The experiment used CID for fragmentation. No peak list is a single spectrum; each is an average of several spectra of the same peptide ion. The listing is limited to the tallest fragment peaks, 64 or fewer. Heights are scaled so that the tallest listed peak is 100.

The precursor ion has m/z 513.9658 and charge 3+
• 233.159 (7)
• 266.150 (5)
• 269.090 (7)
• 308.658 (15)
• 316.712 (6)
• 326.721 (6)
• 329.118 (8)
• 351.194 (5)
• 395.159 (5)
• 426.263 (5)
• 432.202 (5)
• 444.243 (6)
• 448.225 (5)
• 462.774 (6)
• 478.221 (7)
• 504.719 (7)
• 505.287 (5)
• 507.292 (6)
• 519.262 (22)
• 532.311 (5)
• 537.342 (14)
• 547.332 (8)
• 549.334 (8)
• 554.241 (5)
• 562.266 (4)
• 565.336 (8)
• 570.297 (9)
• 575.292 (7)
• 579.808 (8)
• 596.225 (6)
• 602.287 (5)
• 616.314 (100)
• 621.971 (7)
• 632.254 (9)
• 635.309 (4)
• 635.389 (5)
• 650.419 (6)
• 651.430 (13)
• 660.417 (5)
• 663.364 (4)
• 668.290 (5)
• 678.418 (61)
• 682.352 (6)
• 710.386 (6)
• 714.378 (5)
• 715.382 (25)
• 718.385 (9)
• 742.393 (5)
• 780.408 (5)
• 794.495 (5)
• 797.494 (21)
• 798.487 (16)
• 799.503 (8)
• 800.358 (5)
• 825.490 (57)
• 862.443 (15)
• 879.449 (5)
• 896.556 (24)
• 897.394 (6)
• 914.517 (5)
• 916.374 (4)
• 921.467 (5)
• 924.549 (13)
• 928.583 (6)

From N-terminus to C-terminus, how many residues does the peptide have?
A total of 13 residues.

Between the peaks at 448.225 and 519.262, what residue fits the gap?
Taking the difference yields 71.037, in agreement with alanine (A), residue mass 71.037.

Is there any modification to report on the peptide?
Yes. To report: carbamidomethylation on C11.

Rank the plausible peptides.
{"LRPPTIFVPAC[+57.0215]LR": "firm"}

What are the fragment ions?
[(308.658, "y5++"), (329.118, "internal PAC[+57.0215]"), (448.225, "y3"), (462.774, "b8++"), (519.262, "y4"), (537.342, "a5"), (547.332, "b5-H2O"), (565.336, "b5"), (616.314, "y5"), (650.419, "a6"), (660.417, "b6-H2O"), (678.418, "b6"), (715.382, "y6"), (797.494, "a7"), (798.487, "a7 isotope"), (799.503, "a7 2nd isotope"), (825.490, "b7"), (862.443, "y7"), (896.556, "a8"), (924.549, "b8")]

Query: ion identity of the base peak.
The annotation at m/z 616.314 is y5, which stands for the last 5 residues (PACLR), charge 1+.

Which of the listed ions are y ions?
y3, y4, y5, y6 and y7.